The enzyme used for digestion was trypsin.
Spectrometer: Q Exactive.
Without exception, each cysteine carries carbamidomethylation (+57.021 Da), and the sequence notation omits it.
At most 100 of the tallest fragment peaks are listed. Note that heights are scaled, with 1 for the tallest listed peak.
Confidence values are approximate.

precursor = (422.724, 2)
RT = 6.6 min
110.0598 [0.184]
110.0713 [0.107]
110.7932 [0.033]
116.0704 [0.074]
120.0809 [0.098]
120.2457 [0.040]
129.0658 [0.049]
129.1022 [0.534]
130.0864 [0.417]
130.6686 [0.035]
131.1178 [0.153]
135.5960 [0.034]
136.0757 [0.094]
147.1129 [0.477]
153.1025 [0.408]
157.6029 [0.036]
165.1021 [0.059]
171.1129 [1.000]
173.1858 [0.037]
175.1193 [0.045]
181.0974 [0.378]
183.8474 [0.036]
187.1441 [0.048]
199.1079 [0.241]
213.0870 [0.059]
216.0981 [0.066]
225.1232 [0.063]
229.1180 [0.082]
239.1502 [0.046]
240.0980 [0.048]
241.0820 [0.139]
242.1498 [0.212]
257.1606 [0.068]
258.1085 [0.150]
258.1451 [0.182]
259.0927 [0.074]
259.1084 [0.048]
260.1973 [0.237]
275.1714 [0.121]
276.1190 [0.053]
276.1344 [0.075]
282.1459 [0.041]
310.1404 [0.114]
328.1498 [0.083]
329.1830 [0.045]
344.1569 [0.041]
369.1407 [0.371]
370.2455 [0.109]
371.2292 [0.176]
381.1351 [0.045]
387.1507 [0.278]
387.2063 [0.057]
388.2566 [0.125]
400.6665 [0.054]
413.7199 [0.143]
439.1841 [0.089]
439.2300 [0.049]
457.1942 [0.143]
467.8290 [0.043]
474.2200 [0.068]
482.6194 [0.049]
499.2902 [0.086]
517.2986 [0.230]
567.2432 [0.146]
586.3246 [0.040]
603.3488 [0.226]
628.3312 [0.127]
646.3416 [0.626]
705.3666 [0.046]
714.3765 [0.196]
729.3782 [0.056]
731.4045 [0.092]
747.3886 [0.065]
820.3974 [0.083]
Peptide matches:
1) PTEELQK, speculative
2) TPEELQK, speculative
3) TPEEIQK, speculative
Assignments for the leading candidate: 129.1022 y1-H2O | 130.0864 y1-NH3 | 147.1129 y1 | 171.1129 a2 | 181.0974 b2-H2O | 199.1079 b2 | 241.0820 int EE-H2O | 242.1498 int LQ | 257.1606 y2-H2O | 258.1451 y2-NH3 | 259.0927 int EE | 275.1714 y2 | 310.1404 b3-H2O | 328.1498 b3 | 370.2455 y3-H2O | 371.2292 y3-NH3 | 388.2566 y3 | 413.7199 prec-H2O^2 | 439.1841 b4-H2O | 457.1942 b4 | 499.2902 y4-H2O | 517.2986 y4 | 628.3312 y5-H2O | 646.3416 y5 | 729.3782 y6-H2O | 747.3886 y6